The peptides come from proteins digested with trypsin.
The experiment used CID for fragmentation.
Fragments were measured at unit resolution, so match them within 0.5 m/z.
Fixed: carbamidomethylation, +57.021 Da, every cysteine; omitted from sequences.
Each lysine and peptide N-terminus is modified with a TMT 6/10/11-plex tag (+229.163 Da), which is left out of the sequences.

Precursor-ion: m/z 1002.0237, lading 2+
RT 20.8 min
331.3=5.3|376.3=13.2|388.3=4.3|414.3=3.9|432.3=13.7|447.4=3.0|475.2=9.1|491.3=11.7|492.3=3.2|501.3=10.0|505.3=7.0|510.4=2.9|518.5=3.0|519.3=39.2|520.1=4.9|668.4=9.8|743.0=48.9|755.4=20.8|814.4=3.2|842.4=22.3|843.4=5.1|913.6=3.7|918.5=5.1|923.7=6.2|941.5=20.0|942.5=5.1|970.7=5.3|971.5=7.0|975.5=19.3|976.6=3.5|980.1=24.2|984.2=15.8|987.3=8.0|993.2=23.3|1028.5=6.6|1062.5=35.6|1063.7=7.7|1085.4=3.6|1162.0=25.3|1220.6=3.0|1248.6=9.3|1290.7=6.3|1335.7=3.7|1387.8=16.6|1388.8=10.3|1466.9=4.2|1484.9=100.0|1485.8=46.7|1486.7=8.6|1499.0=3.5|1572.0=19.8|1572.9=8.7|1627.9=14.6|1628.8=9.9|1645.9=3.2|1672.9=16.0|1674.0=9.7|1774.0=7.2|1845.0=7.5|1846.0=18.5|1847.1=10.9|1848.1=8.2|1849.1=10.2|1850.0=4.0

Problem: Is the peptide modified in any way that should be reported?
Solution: Negative.

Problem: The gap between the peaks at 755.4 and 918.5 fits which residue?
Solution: For a gap of 163.1, the match is tyrosine (Y), with residue mass 163.1.

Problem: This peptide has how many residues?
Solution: It contains 14 residues.

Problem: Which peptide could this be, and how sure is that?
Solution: TTSPPEVSGYSYEK
Estimated probability: 0.99
Other possibilities: none in contention

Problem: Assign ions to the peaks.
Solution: 331.3 -> b1+, 376.3 -> y1+, 414.3 -> b2-H2O+, 432.3 -> b2+, 491.3 -> a3+, 501.3 -> b3-H2O+, 505.3 -> y2+, 519.3 -> b3+, 520.1 -> b3+ isotope, 668.4 -> y3+, 743.0 -> y11++, 755.4 -> y4+, 814.4 -> a6+, 842.4 -> b6+, 843.4 -> b6+ isotope, 913.6 -> a7+, 918.5 -> y5+, 923.7 -> b7-H2O+, 941.5 -> b7+, 942.5 -> b7+ isotope, 975.5 -> y6+, 976.6 -> y6+ isotope, 993.2 -> p-H2O++, 1028.5 -> b8+, 1062.5 -> y7+, 1063.7 -> y7+ isotope, 1085.4 -> b9+, 1248.6 -> b10+, 1290.7 -> y9+, 1335.7 -> b11+, 1387.8 -> y10+, 1388.8 -> y10+ isotope, 1466.9 -> y11-H2O+, 1484.9 -> y11+, 1485.8 -> y11+ isotope, 1572.0 -> y12+, 1572.9 -> y12+ isotope, 1627.9 -> b13+, 1628.8 -> b13+ isotope, 1672.9 -> y13+, 1674.0 -> y13+ isotope

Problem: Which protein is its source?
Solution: Microtubule-associated protein 1B (MAP1B, P46821), residues 1963 to 1976.

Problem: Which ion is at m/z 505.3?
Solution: m/z 505.3, ion y2+, the last 2 residues (EK), charge 1+.

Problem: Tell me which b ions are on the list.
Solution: b1, b2, b3, b6, b7, b8, b9, b10, b11 and b13.